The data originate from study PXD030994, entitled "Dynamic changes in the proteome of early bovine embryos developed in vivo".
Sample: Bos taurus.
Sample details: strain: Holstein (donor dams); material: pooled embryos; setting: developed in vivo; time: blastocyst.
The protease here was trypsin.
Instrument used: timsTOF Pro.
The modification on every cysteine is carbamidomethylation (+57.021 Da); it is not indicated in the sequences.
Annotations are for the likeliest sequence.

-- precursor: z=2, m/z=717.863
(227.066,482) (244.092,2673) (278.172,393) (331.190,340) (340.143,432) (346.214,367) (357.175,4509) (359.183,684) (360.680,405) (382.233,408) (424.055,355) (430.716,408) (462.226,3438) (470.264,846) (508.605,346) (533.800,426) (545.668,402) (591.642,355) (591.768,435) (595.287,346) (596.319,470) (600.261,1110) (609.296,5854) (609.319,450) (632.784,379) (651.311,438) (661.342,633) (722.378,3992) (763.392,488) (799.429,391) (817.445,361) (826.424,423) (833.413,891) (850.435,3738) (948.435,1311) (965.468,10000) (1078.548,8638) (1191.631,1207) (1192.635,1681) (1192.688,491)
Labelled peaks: 462.23 is y4; 609.30 is y5 +F; 722.38 is y6 +L; 850.44 is y7 +Q; 965.47 is y8 +D; 1078.55 is y9 +I; 1191.63 is y10 +L; 596.32 is y10^2; 244.09 is b2 +DQ; 357.18 is b3 +L; 826.42 is b7; 833.41 is y7-NH3; 948.44 is y8-NH3; 227.07 is b2-NH3; 1192.64 is y10+i
Assignment: DQLIDQLFGETR
Confidence: 0.99
Modifications: none
Theoretical neutral mass: 1433.7151 Da
Intensity explained: 81%
Source protein: Huntingtin-interacting protein 1 (HIP1, F1MWF0)
Taxon: Bos taurus
Stretches of unproven order: D1-Q2, G9-R12